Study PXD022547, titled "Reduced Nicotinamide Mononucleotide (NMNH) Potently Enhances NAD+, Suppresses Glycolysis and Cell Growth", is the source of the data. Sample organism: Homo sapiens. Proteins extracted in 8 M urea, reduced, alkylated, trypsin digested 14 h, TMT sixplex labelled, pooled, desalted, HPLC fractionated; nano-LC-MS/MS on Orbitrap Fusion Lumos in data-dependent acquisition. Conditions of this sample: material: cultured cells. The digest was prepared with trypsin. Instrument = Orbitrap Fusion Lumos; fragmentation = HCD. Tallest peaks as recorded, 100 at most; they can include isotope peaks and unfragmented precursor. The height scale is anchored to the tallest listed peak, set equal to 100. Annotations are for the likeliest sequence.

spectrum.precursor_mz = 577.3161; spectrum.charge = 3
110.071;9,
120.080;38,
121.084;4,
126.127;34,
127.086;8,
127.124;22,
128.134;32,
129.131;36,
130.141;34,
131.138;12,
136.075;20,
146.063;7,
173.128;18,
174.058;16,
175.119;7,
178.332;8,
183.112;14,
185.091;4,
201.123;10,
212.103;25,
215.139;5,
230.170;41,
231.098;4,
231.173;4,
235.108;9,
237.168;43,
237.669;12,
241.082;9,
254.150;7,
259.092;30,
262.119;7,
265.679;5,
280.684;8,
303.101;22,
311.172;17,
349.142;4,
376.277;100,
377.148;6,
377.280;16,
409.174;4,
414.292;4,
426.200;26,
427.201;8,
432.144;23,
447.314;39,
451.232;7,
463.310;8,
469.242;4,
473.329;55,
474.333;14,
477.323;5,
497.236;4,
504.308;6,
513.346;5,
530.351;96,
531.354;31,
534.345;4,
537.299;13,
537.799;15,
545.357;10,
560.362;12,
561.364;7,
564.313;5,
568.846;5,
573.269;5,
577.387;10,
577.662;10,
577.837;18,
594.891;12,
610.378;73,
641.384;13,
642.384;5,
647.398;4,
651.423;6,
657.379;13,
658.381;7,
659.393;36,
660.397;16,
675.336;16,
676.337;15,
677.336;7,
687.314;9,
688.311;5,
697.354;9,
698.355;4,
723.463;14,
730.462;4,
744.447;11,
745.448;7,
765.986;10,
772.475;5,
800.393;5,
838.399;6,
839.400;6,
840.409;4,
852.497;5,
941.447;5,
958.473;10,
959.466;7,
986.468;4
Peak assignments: 376.277 (y1), 473.329 (y2), 237.168 (y2++), 530.351 (y3), 265.679 (y3++), 659.393 (y4), 772.475 (y5), 201.123 (b2), 697.354 (b7), 958.473 (b9), 641.384 (y4-H2O), 183.112 (b2-H2O), 254.150 (b3-H2O), 564.313 (b6-H2O), 941.447 (b9-NH3), 173.128 (a2), 311.172 (int. PNV), 377.148 (int. DFN), 426.200 (int. PNVD), 573.269 (int. PNVDF), 687.314 (int. PNVDFN), 120.080 (imm(F)), 230.170 (tag ion), 126.127 (reporter ion), 127.124 (reporter ion), 128.134 (reporter ion), 129.131 (reporter ion), 130.141 (reporter ion), 131.138 (reporter ion), 121.084 (imm(F) M+1), 231.173 (tag ion M+1), 237.669 (y2++ M+1), 377.280 (y1 M+1), 427.201 (int. PNVD M+1), 474.333 (y2 M+1), 531.354 (y3 M+1), 642.384 (y4-H2O M+1), 660.397 (y4 M+1), 688.311 (int. PNVDFN M+1), 698.355 (b7 M+1)
Putative IDs: {"ISAPNVDFNLEGPK(+229.16)": 0.99}
Molecular formula: C75[13C]4H125N18[15N]O24
Calculated mass: 1728.9249 Da
Source protein: Neuroblast differentiation-associated protein AHNAK (AHNAK, Q09666)
Residues: 5447-5460
Species: Homo sapiens
Stretches of unproven order: I1-S2, A3-D7, F8-N9